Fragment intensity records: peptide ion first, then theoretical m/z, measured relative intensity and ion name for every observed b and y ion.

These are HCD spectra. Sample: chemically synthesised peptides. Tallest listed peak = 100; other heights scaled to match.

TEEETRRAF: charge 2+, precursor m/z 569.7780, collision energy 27
487.239,28 (b8++)
454.733,100 (y7++)
451.720,38 (b7++)
390.212,32 (y6++)
325.690,52 (y5++)
231.098,42 (b2)
166.086,18 (y1)

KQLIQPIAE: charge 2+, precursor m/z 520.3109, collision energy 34
892.561,6 (b8)
821.524,20 (b7)
708.440,4 (b6)
611.388,100 (b5)
557.293,3 (y5)
483.329,25 (b4)
429.234,20 (y4)
370.245,10 (b3)
354.724,13 (b6++)
332.182,2 (y3)
306.197,34 (b5++)
257.161,5 (b2)
219.098,58 (y2)
148.060,50 (y1)

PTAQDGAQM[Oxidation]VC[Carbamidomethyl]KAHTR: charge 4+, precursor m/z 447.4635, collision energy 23
769.348,8 (b8)
759.351,8 (y13++)
695.322,25 (y12++)
641.289,14 (b7)
637.808,17 (y11++)
609.298,17 (y10++)
573.779,76 (y9++)
570.252,40 (b6)
563.931,21 (y15+++)
530.249,24 (y14+++)
513.230,18 (b5)
509.750,100 (y8++)
506.570,14 (y13+++)
463.884,5 (y12+++)
436.232,40 (y7++)
425.541,23 (y11+++)
413.226,8 (y3)
406.534,13 (y10+++)
398.203,18 (b4)
386.698,24 (y6++)
382.855,34 (y9+++)
340.169,10 (y8+++)
306.682,3 (y5++)
276.167,4 (y2)
270.145,3 (b3)
199.108,11 (b2)

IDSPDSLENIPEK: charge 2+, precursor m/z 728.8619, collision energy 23
1343.633,9 (y12)
1310.611,1 (b12)
1228.606,13 (y11)
1181.568,1 (b11)
1141.573,27 (y10)
1084.516,15 (b10)
1044.521,8 (y9)
971.432,4 (b9)
929.494,10 (y8)
857.389,3 (b8)
842.462,7 (y7)
729.378,56 (y6)
672.320,3 (y12++)
614.806,98 (y11++)
600.335,9 (y5)
571.290,89 (y10++)
528.230,3 (b5)
522.764,1 (y9++)
486.292,6 (y4)
413.203,2 (b4)
373.208,100 (y3)
316.150,28 (b3)
276.155,3 (y2)
229.118,36 (b2)
147.113,5 (y1)

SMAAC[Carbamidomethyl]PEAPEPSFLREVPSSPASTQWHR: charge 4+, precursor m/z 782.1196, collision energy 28
1352.671,5 (y12)
1303.143,8 (y23++)
1254.617,23 (y22++)
1253.602,17 (y11)
1190.096,33 (y21++)
1156.549,15 (y10)
1156.538,15 (b22++)
1154.577,100 (y20++)
1106.051,8 (y19++)
1069.517,5 (y9)
1041.529,77 (y18++)
993.003,2 (y17++)
982.485,22 (y8)
949.487,3 (y16++)
922.442,6 (y24+++)
885.433,8 (y7)
875.953,3 (y15++)
869.098,32 (y23+++)
818.317,2 (b8)
814.395,14 (y6)
793.733,10 (y21+++)
770.054,14 (y20+++)
747.280,2 (b7)
727.363,8 (y5)
694.689,7 (y18+++)
676.839,11 (y12++)
627.305,19 (y11++)
626.316,5 (y4)
535.262,4 (y9++)
521.185,8 (b5)
498.257,7 (y3)
491.746,27 (y8++)
407.701,3 (y6++)
364.185,3 (y5++)
361.154,37 (b4)
357.177,2 (y9+++)
312.178,5 (y2)
290.117,68 (b3)
219.080,40 (b2)
175.119,15 (y1)

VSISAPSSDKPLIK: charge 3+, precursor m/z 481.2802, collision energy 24
1182.636,1 (b12)
1142.642,4 (y11)
1055.609,2 (y10)
984.572,20 (y9)
887.520,4 (y8)
800.488,2 (y7)
713.456,1 (y6)
671.882,100 (y13++)
648.364,1 (b13++)
628.366,88 (y12++)
598.429,4 (y5)
571.824,94 (y11++)
555.314,1 (b6)
528.308,31 (y10++)
492.790,77 (y9++)
470.334,4 (y4)
458.261,1 (b5)
444.263,1 (y8++)
400.747,1 (y7++)
387.224,1 (b4)
373.281,1 (y3)
300.192,1 (b3)
299.718,1 (y5++)
260.197,1 (y2)
187.108,29 (b2)
147.113,5 (y1)